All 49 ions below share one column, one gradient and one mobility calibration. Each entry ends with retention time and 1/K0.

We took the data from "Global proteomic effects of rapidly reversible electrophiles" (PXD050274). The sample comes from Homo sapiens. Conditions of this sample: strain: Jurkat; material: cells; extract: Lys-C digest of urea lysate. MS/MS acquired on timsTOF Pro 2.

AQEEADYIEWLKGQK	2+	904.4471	35.0	1.124
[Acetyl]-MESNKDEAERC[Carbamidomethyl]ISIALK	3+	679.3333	32.3	0.875
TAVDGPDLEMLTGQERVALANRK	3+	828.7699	34.3	1.031
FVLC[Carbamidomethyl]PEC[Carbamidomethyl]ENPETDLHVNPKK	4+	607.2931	30.1	0.831
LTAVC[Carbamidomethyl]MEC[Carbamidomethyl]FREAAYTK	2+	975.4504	31.9	1.175
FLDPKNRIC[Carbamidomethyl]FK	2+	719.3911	26.8	0.959
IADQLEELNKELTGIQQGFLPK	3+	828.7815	47.2	1.035
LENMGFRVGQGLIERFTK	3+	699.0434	39.1	0.932
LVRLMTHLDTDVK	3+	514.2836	27.7	0.841
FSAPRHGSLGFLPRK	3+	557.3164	24.9	0.863
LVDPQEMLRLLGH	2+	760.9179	45.0	1.028
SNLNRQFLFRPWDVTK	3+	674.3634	35.5	0.908
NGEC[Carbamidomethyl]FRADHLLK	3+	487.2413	24.4	0.733
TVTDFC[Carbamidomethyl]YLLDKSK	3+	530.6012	34.9	0.812
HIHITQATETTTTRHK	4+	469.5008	14.2	0.762
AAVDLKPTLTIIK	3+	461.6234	33.9	0.775
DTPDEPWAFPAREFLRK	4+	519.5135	38.9	0.771
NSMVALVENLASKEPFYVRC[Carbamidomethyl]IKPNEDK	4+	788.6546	43.1	0.964
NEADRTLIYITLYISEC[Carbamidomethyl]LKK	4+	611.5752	51.3	0.790
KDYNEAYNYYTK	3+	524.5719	23.1	0.798
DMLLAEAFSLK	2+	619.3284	46.5	0.920
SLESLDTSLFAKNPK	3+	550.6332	33.9	0.849
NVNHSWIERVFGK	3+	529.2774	33.6	0.773
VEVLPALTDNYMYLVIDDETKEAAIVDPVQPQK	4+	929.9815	51.0	1.071
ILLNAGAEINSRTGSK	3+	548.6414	26.8	0.834
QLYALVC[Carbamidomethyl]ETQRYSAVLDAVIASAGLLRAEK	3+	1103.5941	54.9	1.259
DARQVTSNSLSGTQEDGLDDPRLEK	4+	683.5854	26.7	0.912
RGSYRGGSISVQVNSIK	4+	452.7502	23.3	0.782
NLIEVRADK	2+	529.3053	22.2	0.845
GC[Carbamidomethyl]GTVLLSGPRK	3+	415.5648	22.2	0.746
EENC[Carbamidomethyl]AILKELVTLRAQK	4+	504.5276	36.4	0.774
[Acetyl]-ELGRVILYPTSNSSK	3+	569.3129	31.1	0.807
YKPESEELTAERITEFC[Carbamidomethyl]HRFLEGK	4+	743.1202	36.8	0.947
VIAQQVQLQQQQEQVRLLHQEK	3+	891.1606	28.0	0.995
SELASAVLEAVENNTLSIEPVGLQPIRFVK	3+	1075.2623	53.2	1.152
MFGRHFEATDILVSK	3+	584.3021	31.9	0.828
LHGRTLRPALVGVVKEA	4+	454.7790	24.8	0.778
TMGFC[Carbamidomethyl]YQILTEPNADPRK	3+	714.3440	36.0	0.929
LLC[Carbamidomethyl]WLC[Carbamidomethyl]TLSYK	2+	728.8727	44.1	0.983
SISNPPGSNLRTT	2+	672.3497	22.3	0.907
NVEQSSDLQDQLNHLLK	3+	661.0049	37.5	0.889
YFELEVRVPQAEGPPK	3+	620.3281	34.8	0.826
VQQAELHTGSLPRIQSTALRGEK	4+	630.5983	26.4	0.883
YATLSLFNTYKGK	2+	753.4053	34.0	1.049
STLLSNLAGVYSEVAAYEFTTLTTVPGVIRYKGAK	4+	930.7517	56.7	1.058
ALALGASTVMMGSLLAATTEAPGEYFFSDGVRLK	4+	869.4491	55.3	1.065
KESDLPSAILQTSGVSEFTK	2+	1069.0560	38.2	1.197
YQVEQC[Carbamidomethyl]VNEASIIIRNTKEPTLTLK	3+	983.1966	38.1	1.133
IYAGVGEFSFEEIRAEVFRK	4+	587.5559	43.0	0.849